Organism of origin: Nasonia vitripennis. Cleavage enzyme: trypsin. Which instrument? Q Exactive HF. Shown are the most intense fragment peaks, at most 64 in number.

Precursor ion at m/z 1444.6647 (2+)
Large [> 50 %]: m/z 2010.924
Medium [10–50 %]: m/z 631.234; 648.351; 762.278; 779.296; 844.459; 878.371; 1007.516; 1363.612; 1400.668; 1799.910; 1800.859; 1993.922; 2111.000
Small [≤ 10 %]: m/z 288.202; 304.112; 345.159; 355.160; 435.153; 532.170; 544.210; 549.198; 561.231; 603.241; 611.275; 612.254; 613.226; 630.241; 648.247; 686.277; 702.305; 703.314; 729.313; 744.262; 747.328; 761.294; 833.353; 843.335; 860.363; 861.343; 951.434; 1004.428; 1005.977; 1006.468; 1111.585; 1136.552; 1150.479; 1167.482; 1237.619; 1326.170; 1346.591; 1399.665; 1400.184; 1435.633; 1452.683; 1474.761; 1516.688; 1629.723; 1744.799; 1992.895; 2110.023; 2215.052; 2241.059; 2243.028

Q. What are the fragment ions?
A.
844.459	y7
1007.516	y8
1136.552	y9
1237.619	y10
1400.668	y11
1629.723	y13
2010.924	y17
1005.977	y17++
2110.023	y18
2241.059	y19
304.112	b3
435.153	b4
549.198	b5
779.296	b7
878.371	b8
1992.895	y17-H2O
1993.922	y17-NH3
532.170	b5-NH3
631.234	b6-NH3
761.294	b7-H2O
762.278	b7-NH3
860.363	b8-H2O
861.343	b8-NH3
1435.633	precursor-H2O++
345.159	int. MNV
355.160	int. PEQ
611.275	int. PIGNND

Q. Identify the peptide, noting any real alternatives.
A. SSEMNVMVPIGNNDYTEYPVPEQFK
Posterior probability: 0.99

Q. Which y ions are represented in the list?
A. y7, y8, y9, y10, y11, y13, y17, y18 and y19.

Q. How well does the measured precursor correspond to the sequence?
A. That is an error of +3.6 ppm, since the calculated m/z is 1444.6595.